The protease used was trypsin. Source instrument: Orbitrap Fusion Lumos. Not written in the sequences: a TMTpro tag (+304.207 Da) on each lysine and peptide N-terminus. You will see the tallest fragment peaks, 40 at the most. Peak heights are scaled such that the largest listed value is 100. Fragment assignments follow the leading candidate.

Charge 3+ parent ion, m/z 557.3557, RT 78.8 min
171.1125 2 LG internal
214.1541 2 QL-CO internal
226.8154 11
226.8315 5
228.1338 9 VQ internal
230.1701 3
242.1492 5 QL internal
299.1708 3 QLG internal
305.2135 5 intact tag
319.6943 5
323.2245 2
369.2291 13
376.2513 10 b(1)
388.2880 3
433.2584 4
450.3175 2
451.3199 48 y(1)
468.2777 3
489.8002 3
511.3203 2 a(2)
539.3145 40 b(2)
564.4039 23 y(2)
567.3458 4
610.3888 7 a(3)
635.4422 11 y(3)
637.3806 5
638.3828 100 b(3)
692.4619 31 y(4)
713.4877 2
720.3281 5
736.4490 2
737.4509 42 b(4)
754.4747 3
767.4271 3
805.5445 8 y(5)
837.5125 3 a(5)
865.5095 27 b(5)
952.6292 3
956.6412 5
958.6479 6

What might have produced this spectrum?
AYVVQLGALK (confident, 99%)